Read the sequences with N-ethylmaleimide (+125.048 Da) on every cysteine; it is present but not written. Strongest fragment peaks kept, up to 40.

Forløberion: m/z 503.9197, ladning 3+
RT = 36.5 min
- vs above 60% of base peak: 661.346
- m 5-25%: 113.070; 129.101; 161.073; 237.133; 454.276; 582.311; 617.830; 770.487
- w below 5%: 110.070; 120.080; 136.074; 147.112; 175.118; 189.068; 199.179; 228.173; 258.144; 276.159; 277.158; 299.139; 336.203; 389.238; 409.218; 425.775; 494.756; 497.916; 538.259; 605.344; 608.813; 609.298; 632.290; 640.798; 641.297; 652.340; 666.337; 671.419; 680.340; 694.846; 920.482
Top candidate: GMSASRPTLAEAYR (secure, 99%)
Modifications: none; Formula: C63H104N20O21S; Monoisotopic mass: 1508.7406 Da; Precursor error: -2.2 ppm; Matched intensity: 65%; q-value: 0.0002
Fragment ions:
| m/z | ion |
|---|---|
| 661.35 | y12(2+) |
| 617.83 | y11(2+) |
| 582.31 | y10(2+) |
| 161.07 | a2 |
| 609.30 | y5 |
| 652.34 | y12-H2O(2+) |
| 920.48 | y8 |
| 497.92 | prec-H2O(3+) |
| 189.07 | b2 |
| 538.26 | y4 |
| 409.22 | y3 |
| 175.12 | y1 |
| 136.07 | immonium Y |

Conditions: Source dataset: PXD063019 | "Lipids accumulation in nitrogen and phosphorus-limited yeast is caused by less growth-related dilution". Organisms in this study: Yarrowia lipolytica and Rhodotorula toruloides. Recorded for this sample: strain: IFO0880; material: cells; method: label-free data-dependent acquisition, Orbitrap Fusion Lumos. The digest was prepared with trypsin. Method used for fragmentation: HCD.